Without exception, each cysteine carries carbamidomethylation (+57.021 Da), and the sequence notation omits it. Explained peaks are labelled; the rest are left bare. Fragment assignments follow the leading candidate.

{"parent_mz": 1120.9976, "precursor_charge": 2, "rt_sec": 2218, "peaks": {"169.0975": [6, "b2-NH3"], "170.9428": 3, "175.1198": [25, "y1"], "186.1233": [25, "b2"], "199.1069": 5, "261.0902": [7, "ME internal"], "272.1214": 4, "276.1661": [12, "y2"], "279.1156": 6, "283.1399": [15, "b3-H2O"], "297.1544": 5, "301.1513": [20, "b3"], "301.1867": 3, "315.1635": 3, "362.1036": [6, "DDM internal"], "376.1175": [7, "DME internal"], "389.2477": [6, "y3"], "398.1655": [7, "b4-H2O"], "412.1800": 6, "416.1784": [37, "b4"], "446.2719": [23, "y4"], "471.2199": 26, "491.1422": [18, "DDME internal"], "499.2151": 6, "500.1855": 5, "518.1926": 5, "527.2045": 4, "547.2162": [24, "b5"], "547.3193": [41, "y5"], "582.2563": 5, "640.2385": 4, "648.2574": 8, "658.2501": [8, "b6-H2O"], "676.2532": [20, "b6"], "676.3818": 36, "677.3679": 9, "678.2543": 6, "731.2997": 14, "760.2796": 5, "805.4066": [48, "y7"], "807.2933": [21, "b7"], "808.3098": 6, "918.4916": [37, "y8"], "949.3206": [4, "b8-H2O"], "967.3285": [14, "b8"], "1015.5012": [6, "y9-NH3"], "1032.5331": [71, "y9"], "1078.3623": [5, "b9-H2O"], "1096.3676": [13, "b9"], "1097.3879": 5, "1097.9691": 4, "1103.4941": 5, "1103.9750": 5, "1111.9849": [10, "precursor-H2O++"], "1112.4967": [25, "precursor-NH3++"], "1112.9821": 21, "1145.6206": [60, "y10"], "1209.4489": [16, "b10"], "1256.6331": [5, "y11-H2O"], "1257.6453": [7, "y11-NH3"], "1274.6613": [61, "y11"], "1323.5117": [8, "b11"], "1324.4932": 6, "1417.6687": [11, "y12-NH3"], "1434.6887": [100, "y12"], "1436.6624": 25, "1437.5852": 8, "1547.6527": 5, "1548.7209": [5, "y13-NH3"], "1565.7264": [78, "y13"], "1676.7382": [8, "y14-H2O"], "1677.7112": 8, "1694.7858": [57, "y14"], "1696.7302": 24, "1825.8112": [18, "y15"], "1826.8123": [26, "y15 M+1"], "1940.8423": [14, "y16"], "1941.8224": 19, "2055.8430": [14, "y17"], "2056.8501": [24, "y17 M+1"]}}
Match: GKDDMEMCELNLEETGLTR, 99%
Modifications: only the fixed ones
Matched intensity: 78%
Cleavages seen: 16 of 18
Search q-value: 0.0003
From protein: Unconventional myosin-VI (MYO6, Q9UM54)
Position in protein: 1229-1247
Protein's organism: Homo sapiens
Measured neutral mass: 2239.981 Da
Specificity: one end was not made by the enzyme
Residues whose order the peaks leave open: G1-K2

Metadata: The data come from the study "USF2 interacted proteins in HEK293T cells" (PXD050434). Sample source (organism): Homo sapiens. The proteins were cleaved with trypsin. Note that the data were acquired on Orbitrap Exploris 240 with HCD fragmentation.